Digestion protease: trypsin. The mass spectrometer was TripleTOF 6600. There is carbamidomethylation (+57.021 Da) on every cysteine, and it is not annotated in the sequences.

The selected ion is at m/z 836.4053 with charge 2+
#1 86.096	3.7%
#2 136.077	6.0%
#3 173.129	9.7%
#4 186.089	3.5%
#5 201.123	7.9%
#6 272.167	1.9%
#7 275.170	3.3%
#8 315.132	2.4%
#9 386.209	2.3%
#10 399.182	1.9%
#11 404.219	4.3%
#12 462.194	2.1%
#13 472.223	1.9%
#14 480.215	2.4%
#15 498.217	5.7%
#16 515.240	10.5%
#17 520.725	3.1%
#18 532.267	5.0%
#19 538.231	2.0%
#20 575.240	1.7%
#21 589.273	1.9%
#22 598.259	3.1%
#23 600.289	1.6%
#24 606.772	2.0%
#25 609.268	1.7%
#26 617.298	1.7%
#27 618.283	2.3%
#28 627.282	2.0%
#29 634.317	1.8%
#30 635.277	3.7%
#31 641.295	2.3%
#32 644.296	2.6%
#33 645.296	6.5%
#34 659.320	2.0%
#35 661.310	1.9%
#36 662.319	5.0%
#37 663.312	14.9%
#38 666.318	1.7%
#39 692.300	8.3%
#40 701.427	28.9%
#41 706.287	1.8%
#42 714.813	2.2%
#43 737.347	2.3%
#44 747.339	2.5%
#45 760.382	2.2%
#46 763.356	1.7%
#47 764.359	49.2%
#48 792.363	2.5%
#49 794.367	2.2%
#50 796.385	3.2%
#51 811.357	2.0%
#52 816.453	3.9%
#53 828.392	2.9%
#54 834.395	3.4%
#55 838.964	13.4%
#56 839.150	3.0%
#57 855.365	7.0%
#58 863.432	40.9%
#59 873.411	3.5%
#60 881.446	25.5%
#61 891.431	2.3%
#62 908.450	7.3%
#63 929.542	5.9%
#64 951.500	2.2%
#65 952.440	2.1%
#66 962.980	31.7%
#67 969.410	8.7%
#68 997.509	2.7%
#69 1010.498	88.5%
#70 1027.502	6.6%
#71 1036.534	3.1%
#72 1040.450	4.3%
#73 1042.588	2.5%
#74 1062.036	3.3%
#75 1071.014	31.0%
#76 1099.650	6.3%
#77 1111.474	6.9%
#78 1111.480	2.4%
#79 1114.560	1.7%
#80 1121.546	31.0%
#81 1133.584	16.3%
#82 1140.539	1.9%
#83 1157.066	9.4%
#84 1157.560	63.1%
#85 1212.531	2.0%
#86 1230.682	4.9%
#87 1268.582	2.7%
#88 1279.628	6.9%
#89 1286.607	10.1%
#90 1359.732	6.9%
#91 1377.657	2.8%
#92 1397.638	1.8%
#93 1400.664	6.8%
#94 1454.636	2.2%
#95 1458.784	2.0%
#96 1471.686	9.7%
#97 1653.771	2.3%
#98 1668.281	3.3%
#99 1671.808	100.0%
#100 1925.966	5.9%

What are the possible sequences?
  SLANEFFVTMQEGAK: very high, 99%

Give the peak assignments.
  86.096 immonium L/I
  173.129 a2
  186.089 internal-AN
  201.123 b2
  275.170 y3
  386.209 b4
  404.219 y4
  462.194 internal-ANEF
  498.217 b5-NH3
  515.240 b5
  532.267 y5
  538.231 internal-NEFF
  634.317 a6
  644.296 b6-H2O
  645.296 b6-NH3
  662.319 b6
  663.312 y6
  747.339 y7-NH3
  764.359 y7
  792.363 b7-NH3
  863.432 y8
  891.431 b8-NH3
  908.450 b8
  1010.498 y9
  1140.539 b10
  1157.560 y10
  1268.582 b11
  1286.607 y11
  1397.638 b12
  1400.664 y12
  1454.636 b13
  1471.686 y13
  1671.808 parent

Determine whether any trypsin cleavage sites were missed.
It has none.

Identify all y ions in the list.
y3, y4, y5, y6, y7, y8, y9, y10, y11, y12 and y13.

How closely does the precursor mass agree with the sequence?
We calculate m/z 836.4060, so the error is -0.8 ppm.